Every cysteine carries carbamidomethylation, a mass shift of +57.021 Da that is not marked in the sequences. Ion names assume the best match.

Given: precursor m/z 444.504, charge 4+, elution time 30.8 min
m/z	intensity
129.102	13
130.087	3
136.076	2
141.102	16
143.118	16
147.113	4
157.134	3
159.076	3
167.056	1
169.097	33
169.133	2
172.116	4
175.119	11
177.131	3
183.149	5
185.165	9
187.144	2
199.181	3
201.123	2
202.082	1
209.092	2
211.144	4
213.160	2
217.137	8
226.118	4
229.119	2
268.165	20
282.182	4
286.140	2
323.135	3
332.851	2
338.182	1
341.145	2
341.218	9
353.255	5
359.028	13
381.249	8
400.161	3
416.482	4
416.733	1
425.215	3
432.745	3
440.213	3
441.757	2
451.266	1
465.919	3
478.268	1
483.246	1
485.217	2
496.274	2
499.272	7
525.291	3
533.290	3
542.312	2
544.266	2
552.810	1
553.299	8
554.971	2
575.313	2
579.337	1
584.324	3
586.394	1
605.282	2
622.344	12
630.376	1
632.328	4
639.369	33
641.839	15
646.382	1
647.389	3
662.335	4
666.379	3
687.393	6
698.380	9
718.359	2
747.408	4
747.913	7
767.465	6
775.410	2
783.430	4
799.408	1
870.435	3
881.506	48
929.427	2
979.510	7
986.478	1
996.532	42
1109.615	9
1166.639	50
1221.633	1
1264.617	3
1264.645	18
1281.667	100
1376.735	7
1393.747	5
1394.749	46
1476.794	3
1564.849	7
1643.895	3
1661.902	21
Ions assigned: 175.119 y1 +R | 542.312 y4 +PNR | 639.369 y5 +P | 767.465 y6 +K | 881.506 y7 +N | 996.532 y8 +D | 332.851 y8^3 | 1109.615 y9 +L | 1166.639 y10 +G | 1281.667 y11 +N(deam) | 1394.749 y12 +I | 747.408 y13^2 +V | 1564.849 y14 +A | 1661.902 y15 +P | 211.144 b2 +IP | 282.182 b3 +A | 381.249 b4 +V | 666.379 b7 +IN(deam)G | 525.291 y4-17 | 622.344 y5-17 | 432.745 y7-17^2 | 979.510 y8-17 | 575.313 y10-17^2 | 1264.645 y11-17 | 632.328 y11-18^2 | 1376.735 y12-18 | 1476.794 y13-17 | 1643.895 y15-18 | 183.149 a2 | 353.255 a4 | 141.102 int. PA-28 | 169.097 int. PA | 185.165 int. VI-28 | 201.123 int. IN(deam)-28 | 213.160 int. VI | 229.119 int. IN(deam) | 268.165 int. PAV | 286.140 int. IN(deam)G | 496.274 int. PAVIN(deam) | 553.299 int. PAVIN(deam)G
Peptide matches: {"IPAVIN(deam)GLDNKPPNRR": "secure"}
Molecular formula: C77H131N25O23; Cleavages seen: 13 of 15; From protein: AMP-dependent synthetase/ligase domain-containing protein (SMACR_01764, A0A8S9A0U6); Position in protein: 37-52; Protein's organism: Sordaria macrospora

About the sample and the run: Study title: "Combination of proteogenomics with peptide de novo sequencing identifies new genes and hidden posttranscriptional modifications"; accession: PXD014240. Species: Sordaria macrospora. Recorded for this sample: strain: R19027 (wild type); genotype: wild type; genome: PRJNA391581; material: mycelium; time: 7 days; medium: BMM liquid medium; method: trypsin digestion, pH 8. Digestion was done with trypsin.